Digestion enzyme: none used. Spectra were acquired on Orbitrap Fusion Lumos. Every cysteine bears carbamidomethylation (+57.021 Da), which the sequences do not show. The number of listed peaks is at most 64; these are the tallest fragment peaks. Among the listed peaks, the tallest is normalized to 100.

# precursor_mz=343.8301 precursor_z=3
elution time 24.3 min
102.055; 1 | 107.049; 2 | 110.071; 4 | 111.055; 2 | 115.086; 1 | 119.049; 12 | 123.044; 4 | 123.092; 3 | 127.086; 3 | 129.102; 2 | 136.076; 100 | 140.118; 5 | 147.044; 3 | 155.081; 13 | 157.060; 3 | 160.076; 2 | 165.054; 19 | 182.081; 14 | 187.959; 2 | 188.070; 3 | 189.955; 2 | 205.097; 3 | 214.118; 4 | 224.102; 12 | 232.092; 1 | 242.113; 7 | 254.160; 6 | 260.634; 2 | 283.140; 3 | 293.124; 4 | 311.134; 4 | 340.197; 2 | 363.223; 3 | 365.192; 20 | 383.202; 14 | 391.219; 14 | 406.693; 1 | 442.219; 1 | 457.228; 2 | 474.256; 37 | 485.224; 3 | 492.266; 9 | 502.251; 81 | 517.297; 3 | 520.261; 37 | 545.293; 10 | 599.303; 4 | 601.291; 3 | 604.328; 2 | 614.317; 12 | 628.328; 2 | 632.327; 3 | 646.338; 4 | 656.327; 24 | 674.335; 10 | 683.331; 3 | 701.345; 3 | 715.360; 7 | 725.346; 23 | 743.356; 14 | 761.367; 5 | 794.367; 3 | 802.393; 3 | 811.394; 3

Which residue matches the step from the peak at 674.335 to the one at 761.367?
For a gap of 87.032, the match is serine (S), with residue mass 87.032.

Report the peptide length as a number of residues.
9 amino acid residues.

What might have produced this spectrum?
EPRHPGSSY (0.99)

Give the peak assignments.
a1	102.055
immonium H	110.071
int(PG-28)	127.086
immonium Y	136.076
int(PG)	155.081
y1	182.081
int(PGS-18)	224.102
int(GSS)	232.092
int(PGS)	242.113
int(PR)	254.160
b4^2	260.634
b3-18	365.192
b3	383.202
int(PRH)	391.219
a4	492.266
b4-18	502.251
b4	520.261
int(PRHPG)	545.293
b5-18	599.303
int(PRHPGS)	632.327
a6	646.338
b6-18	656.327
b6	674.335
b7-18	743.356
b7	761.367

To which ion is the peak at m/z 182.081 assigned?
Assignment for m/z 182.081: y1, i.e. the last residue (Y), charge 1+.

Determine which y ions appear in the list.
y1.